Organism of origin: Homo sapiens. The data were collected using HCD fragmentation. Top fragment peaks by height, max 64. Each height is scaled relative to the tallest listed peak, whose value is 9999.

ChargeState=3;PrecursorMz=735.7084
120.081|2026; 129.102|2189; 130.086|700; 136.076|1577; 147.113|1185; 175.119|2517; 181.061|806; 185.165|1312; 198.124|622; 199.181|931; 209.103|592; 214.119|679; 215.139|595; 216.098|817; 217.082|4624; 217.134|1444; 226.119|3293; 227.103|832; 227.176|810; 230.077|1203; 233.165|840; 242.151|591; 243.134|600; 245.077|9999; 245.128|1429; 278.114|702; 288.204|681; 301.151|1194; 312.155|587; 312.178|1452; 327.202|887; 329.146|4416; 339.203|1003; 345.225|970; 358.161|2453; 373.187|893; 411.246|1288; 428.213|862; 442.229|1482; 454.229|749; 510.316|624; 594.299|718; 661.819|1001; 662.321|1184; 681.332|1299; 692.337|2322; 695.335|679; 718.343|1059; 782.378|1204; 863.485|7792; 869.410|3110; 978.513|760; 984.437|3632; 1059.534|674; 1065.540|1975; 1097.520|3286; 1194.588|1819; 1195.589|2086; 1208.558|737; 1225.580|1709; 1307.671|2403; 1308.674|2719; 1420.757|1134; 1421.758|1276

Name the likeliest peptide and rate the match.
DEIVDGGVILESDPQQVVHR - 0.99

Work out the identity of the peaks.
[(175.12, "y1"), (312.18, "y2"), (411.25, "y3"), (510.32, "y4"), (863.49, "y7"), (978.51, "y8"), (1065.54, "y9"), (1194.59, "y10"), (1307.67, "y11"), (1420.76, "y12"), (245.08, "b2"), (358.16, "b3"), (217.08, "a2"), (214.12, "internal GGV"), (230.08, "internal DGG"), (327.20, "internal QVV"), (329.15, "internal VDGG"), (1195.59, "y10 iso1"), (1308.67, "y11 iso1"), (1421.76, "y12 iso1")]

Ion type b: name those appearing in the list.
b2 and b3.